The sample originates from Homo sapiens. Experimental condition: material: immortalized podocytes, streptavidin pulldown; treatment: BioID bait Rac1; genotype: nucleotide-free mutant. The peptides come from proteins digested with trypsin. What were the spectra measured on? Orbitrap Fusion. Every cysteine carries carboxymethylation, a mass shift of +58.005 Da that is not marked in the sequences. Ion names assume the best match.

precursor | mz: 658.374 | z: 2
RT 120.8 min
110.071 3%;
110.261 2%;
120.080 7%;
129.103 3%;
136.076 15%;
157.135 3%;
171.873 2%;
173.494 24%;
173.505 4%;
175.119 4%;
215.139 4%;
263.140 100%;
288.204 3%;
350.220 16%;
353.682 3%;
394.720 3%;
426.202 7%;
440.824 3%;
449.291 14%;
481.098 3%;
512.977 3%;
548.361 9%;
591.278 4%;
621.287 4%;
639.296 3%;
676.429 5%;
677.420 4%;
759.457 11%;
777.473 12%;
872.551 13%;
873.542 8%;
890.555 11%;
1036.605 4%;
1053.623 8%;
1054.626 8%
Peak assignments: {"263.140": "y_2 +PF", "426.202": "y_3 +Y", "350.220": "b_3 +VLH", "449.291": "b_4 +V", "548.361": "b_5 +V", "676.429": "b_6 +Q", "777.473": "b_7 +T", "890.555": "b_8 +L", "1053.623": "b_9 +Y", "759.457": "b_7-H2O", "872.551": "b_8-H2O", "873.542": "b_8-NH3", "1036.605": "b_9-NH3", "110.071": "immonium H", "120.080": "immonium F", "136.076": "immonium Y", "1054.626": "b_9 13C"}
Likeliest peptide: VLHVVQTLYPF (very strong, 99%)
Formula: C65H98N14O15
Matched intensity: 76%
Cleavages seen: 7 of 10
Source protein: Cytoplasmic protein NCK2 (NCK2, O43639)
Residues: 196-206
Taxon: Homo sapiens
Termini: one end was not made by the enzyme